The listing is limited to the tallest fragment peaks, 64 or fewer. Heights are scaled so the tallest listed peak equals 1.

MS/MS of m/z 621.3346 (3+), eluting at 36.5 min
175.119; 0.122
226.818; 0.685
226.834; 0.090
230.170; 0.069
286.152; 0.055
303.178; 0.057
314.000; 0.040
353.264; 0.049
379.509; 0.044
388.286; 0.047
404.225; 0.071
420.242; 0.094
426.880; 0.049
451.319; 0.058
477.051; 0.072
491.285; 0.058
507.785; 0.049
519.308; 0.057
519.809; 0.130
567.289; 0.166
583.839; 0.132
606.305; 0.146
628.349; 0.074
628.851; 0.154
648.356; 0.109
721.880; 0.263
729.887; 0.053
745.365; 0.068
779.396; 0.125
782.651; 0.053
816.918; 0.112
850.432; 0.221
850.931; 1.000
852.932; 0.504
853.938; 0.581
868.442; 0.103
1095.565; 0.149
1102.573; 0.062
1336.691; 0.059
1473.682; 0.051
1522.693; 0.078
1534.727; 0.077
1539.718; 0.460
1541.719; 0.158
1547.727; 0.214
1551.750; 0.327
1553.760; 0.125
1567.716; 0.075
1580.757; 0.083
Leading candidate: [TMTpro]-DADK[TMTpro]QEYTGAR, almost certain, 99%
Theoretical neutral mass: 1860.9827 Da | Precursor mass error: -0.4 ppm | Share of listed intensity explained: 21%
Ion assignments: {"y1": 175.119, "y3": 303.178, "y4": 404.225, "y5": 567.289, "y8^2": 628.851, "y10^2": 721.880, "b1": 420.242, "b2": 491.285, "b3": 606.305, "b4^2": 519.809, "b5^2": 583.839, "b6^2": 648.356, "b7^2": 729.887, "y3-17": 286.152}

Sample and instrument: Proteins were subjected to digestion with trypsin. Recorded on Orbitrap Fusion Lumos.